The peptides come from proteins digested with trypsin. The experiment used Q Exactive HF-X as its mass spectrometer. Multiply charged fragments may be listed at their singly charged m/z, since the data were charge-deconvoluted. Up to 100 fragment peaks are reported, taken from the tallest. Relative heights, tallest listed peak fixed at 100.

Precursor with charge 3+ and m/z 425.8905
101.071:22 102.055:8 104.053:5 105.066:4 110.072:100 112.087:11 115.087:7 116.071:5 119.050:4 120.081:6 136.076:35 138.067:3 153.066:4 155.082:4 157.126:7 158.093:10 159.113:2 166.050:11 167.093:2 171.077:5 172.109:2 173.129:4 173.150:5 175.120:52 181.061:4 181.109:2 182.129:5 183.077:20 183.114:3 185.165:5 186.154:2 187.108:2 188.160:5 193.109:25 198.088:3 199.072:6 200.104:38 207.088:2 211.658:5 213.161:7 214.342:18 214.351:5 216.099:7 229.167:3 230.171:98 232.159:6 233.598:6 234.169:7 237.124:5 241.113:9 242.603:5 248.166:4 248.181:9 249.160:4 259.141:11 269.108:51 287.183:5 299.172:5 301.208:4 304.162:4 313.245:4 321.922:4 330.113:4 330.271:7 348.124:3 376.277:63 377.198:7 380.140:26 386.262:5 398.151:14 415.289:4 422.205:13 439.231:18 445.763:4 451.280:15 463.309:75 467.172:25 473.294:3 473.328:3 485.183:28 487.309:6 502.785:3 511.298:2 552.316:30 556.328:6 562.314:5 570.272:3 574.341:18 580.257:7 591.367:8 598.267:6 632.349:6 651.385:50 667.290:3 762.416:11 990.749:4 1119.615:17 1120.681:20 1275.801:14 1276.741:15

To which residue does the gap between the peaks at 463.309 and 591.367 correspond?
That is a gap of 128.058, so it matches glutamine (Q) (residue mass 128.059).

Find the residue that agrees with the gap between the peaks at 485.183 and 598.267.
The separation is 113.084, consistent with leucine or isoleucine (L/I) at residue mass 113.084.

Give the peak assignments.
{"y1": 376.277, "y2": 463.309, "y2++": 232.159, "y3": 591.367, "b2": 269.108, "b3": 398.151, "b4": 485.183, "b5": 598.267, "y3-NH3": 574.341, "y3-H2O++": 287.183, "b3-H2O": 380.140, "b4-H2O": 467.172, "b5-H2O": 580.257, "b6-H2O": 667.290, "a2": 241.113, "a5": 570.272, "internal MES-H2O": 330.113, "internal MES": 348.124, "immonium Q": 101.071, "immonium E": 102.055, "immonium M": 104.053, "immonium H": 110.072, "tag ion": 230.171}

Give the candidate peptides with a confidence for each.
HMESLSQSK[TMT6plex] (very strong)